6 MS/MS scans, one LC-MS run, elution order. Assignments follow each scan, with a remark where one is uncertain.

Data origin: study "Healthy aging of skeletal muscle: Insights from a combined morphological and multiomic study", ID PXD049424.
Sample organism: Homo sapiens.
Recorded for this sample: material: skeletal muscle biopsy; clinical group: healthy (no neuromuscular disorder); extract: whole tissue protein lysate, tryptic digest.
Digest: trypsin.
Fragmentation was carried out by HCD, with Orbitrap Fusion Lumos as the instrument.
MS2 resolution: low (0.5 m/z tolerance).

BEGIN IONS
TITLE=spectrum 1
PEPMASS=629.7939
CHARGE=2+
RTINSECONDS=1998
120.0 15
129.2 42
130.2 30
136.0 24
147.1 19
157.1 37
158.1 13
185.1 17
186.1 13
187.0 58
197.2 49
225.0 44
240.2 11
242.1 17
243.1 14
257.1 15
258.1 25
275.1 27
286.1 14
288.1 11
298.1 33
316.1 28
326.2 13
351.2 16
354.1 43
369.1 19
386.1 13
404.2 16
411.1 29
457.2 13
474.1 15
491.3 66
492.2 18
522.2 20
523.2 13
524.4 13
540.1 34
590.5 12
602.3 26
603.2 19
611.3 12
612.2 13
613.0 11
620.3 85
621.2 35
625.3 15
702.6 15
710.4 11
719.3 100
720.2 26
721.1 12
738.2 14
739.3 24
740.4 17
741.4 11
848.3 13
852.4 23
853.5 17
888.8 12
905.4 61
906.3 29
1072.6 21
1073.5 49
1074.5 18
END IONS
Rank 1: ELE(-h2o)GEVESEQK (uncertain, 55%) or E(-h2o)LEGEVESEQK (outside chance, 30%)
The fragments leave the site open.
Peak assignments for the first candidate: {"y1": 147.1, "y2": 275.1, "y3": 404.2, "y4": 491.3, "y5": 620.3, "y6": 719.3, "y7": 848.3, "y8": 905.4, "b2": 243.1, "b3": 354.1, "b4": 411.1, "b5": 540.1, "y2-H2O": 257.1, "y2-NH3": 258.1, "y3-H2O": 386.1, "y4-NH3": 474.1, "b2-H2O": 225.0, "b5-H2O": 522.2, "a3": 326.2, "a6": 611.3, "y4 13C": 492.2, "y6 13C": 720.2, "y8 13C": 906.3}

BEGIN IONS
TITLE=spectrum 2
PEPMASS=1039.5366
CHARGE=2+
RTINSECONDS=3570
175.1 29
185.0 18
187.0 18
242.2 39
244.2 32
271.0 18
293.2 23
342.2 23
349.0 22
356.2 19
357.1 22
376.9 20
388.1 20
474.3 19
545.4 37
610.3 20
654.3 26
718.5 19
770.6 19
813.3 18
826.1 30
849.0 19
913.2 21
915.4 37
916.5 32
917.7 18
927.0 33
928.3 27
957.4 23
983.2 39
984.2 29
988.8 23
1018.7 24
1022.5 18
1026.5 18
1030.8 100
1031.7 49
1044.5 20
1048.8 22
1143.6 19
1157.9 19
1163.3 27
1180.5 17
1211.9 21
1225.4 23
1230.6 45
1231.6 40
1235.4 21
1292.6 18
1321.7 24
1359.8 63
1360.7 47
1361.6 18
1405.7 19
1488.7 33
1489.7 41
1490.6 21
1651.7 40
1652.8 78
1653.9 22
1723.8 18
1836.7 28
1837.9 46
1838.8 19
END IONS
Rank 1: IKNAYEESLDQLETLK(fo)R (favoured, 70%) or IKNAYEESLDQLET(fo)LKR (outside chance, 20%)
The fragments leave the site open.
Peak assignments for the first candidate: {"y1": 175.1, "y4": 545.4, "y7": 915.4, "y9": 1143.6, "y10": 1230.6, "y11": 1359.8, "y12": 1488.7, "y13": 1651.7, "y15": 1836.7, "y16++": 983.2, "b2": 242.2, "b3": 356.2, "b10": 1163.3, "precursor-H2O++": 1030.8, "y10 13C": 1231.6, "y11 13C": 1360.7}

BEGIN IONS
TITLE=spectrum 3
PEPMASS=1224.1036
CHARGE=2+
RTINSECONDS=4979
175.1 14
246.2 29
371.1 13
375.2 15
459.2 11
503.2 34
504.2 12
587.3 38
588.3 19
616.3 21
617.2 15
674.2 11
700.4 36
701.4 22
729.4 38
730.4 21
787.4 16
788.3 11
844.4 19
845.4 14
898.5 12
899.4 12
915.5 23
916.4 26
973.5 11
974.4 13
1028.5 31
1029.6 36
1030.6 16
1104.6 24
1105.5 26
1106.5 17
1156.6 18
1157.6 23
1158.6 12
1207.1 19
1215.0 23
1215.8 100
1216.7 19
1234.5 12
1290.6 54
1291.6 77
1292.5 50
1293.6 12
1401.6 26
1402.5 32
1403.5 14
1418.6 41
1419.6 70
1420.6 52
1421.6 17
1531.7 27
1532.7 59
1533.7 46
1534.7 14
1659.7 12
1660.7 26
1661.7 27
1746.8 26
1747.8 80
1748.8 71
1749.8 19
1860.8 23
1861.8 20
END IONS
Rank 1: KLETDISQIQ(deam)GEMEDIIQEAR (outside chance, 35%) or KLETDISQIQGEMEDIIQ(deam)EAR (outside chance, 25%) or KLETDISQ(deam)IQGEMEDIIQEAR (outside chance, 20%) or another sequence or form (outside chance, 20%)
The fragments leave the site open.
Peak assignments for the first candidate: {"y1": 175.1, "y2": 246.2, "y3": 375.2, "y4": 503.2, "y5": 616.3, "y6": 729.4, "y7": 844.4, "y8": 973.5, "y9": 1104.6, "y11": 1290.6, "y12": 1419.6, "y13": 1532.7, "y14": 1660.7, "y15": 1747.8, "y16": 1860.8, "b3": 371.1, "b5": 587.3, "b6": 700.4, "b7": 787.4, "b8": 915.5, "b9": 1028.5, "b10": 1157.6, "b16++": 916.4, "y12-H2O": 1401.6, "y12-NH3": 1402.5, "b8-NH3": 898.5, "precursor-H2O++": 1215.0, "y4 13C": 504.2, "b5 13C": 588.3, "b6 13C": 701.4, "y6 13C": 730.4, "b10 13C": 1158.6, "y12-NH3 13C": 1403.5, "y12 13C": 1420.6, "y13 13C": 1533.7, "y14 13C": 1661.7, "y15 13C": 1748.8, "y16 13C": 1861.8}

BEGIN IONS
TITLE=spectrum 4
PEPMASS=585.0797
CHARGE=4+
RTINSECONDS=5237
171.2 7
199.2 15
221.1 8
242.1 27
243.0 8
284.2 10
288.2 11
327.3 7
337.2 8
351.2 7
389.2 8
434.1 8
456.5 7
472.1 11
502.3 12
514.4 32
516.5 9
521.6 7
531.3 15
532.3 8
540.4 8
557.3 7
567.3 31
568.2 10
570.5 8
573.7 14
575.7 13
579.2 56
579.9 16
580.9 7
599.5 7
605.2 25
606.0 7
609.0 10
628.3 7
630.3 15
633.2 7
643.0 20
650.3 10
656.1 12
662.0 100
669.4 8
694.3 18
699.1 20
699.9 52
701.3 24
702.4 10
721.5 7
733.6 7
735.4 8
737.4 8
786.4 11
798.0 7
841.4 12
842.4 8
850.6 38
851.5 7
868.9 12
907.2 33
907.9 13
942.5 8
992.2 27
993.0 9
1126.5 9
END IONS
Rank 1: AGLLGLLEEMRDD(-h2o)KLAQLITR (uncertain, 45%) or AGLLGLLEEMRD(-h2o)DKLAQLITR (uncertain, 40%) or another sequence or form (outside chance, 15%)
The fragments leave the site open.
Peak assignments for the first candidate: {"y3": 389.2, "y4": 502.3, "y5": 630.3, "y6": 701.3, "y6++": 351.2, "y8": 942.5, "y8++": 472.1, "y11++": 656.1, "y12++": 721.5, "y14++": 850.6, "y14+++": 567.3, "y15++": 907.2, "y15+++": 605.2, "y16+++": 643.0, "y17++": 992.2, "y17+++": 662.0, "y18+++": 699.9, "y19+++": 737.4, "b3": 242.1, "b10++": 514.4, "y14-H2O++": 841.4, "b4-H2O": 337.2, "a4": 327.3, "b12++ or b18+++": 650.3, "y6 13C": 702.4}

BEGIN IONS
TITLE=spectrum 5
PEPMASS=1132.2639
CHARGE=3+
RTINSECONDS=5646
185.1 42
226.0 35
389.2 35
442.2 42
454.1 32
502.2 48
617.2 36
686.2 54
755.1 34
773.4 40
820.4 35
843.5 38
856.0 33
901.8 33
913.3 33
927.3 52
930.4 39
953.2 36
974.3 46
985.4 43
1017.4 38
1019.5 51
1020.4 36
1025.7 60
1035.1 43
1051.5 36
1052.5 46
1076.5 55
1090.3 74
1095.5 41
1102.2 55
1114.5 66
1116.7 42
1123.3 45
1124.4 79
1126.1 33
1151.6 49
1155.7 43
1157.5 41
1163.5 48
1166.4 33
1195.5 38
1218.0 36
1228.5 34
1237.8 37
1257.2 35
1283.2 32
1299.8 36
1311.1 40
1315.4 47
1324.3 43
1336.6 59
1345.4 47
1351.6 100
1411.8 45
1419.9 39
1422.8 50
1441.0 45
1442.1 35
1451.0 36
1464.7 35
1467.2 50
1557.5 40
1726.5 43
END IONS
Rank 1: no confident match

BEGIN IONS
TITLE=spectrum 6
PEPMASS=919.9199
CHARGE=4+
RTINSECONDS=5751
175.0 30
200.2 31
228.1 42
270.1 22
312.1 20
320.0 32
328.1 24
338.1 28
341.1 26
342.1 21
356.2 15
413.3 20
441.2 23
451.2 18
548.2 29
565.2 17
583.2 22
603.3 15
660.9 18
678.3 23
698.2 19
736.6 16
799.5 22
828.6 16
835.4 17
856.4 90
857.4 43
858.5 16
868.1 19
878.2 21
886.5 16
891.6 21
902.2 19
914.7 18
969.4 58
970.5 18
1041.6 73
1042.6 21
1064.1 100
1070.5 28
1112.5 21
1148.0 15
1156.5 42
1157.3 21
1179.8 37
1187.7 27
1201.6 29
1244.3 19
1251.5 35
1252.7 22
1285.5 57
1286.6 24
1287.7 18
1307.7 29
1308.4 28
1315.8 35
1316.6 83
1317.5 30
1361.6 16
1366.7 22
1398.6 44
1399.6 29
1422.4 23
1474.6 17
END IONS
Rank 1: SSYLNIVGLVGSIDNDFC(gsh)GTDMTIGTDSALHR (favoured, 80%) or another sequence or form (outside chance, 20%)
Peak assignments: {"y2": 312.1, "y5": 583.2, "y6": 698.2, "y7": 799.5, "y8": 856.4, "y9": 969.4, "y10": 1070.5, "y11": 1201.6, "y12": 1316.6, "y14": 1474.6, "y19++": 1187.7, "y20++": 1244.3, "y22++": 1315.8, "y24++": 1422.4, "b3": 338.1, "b4": 451.2, "b5": 565.2, "b6": 678.3, "b3-H2O": 320.0, "b5-NH3": 548.2, "y1 or b2": 175.0, "y8 13C": 857.4, "y9 13C": 970.5, "y12 13C": 1317.5}